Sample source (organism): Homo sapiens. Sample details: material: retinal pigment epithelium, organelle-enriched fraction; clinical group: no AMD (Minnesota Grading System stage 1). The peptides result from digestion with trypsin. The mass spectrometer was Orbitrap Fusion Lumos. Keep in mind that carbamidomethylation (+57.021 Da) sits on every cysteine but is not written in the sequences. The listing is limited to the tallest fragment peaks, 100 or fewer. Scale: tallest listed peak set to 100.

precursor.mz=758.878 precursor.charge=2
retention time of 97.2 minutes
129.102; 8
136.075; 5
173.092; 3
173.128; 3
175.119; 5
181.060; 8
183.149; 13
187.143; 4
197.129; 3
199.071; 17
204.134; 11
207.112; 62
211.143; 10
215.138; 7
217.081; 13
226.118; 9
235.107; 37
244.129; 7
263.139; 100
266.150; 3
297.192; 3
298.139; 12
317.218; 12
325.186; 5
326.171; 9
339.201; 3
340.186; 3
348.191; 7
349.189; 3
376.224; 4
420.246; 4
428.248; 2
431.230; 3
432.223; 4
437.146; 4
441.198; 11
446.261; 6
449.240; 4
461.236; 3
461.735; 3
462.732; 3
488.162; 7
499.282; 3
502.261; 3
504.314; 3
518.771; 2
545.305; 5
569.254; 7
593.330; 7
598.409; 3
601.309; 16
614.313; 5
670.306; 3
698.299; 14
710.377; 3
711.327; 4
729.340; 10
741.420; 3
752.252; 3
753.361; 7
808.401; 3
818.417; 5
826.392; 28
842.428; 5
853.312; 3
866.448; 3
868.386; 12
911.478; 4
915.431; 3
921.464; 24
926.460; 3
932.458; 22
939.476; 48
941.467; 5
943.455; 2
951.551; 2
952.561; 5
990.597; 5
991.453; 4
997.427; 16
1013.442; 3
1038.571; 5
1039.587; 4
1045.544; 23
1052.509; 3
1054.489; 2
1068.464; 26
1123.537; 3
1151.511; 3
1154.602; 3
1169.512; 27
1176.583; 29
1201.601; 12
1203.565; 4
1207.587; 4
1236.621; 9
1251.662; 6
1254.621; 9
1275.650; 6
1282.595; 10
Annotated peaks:
| m/z | ion |
|---|---|
| 263.14 | y2 |
| 376.22 | y3 |
| 504.31 | y4 |
| 1201.60 | y10 |
| 601.31 | y10^2 |
| 217.08 | b2 |
| 1013.44 | b9 |
| 1254.62 | b11 |
| 199.07 | b2-H2O |
| 298.14 | b3-H2O |
| 1123.54 | b10-H2O |
| 1236.62 | b11-H2O |
| 326.17 | internal PLD |
| 441.20 | internal PLDD |
| 488.16 | internal DDQE |
| 569.25 | internal PLDDQ |
| 698.30 | internal PLDDQE |
Sequence: ESVPLDDQEKLPF
Chance of being right: 0.70
Other contenders: -